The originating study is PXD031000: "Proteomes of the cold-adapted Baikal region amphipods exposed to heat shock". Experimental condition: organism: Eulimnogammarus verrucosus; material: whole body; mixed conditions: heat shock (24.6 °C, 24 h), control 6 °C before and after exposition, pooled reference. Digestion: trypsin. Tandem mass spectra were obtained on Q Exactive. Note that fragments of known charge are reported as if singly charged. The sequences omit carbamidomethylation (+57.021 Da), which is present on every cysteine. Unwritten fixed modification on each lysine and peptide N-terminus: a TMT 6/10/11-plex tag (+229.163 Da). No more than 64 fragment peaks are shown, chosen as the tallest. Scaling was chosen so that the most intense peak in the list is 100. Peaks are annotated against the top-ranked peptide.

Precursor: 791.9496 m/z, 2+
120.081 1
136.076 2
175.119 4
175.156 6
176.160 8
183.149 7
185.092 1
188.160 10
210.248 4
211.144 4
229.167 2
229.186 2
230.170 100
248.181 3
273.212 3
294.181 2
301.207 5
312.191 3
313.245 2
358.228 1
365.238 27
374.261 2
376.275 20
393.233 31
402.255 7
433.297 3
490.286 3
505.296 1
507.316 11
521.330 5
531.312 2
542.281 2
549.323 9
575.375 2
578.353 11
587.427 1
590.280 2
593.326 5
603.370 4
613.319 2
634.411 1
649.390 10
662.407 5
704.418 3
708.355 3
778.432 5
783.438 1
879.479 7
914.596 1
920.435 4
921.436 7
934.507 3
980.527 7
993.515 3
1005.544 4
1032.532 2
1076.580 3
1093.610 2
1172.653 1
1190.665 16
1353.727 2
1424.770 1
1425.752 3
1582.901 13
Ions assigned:
whole tag: 230.17
b1: 393.23
a1: 365.24
y1: 376.28
y9: 1190.67
y2: 507.32
y3: 578.35
y4: 649.39
y6: 879.48
y7: 980.53
internal PL-CO: 183.15
y5: 778.43
b3: 603.37
internal PL: 211.14
b7: 1005.54
b6: 934.51
b2: 490.29
internal PLT: 312.19
b4: 704.42
b8: 1076.58
a3: 575.38
y8: 1093.61
internal PLTTEA: 613.32
immonium Y: 136.08
internal PLT-H2O: 294.18
internal PLTTE: 542.28
y9-H2O: 1172.65
p-NH3²⁺: 783.44
Rank 1: YPLTTEAAMK
Certainty: very high, 99%
Runners-up: none found
PTMs: only the fixed ones
Bonds covered: 9 of 9
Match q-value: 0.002
Observed mass: 1581.885 Da
Stretches of unproven order: none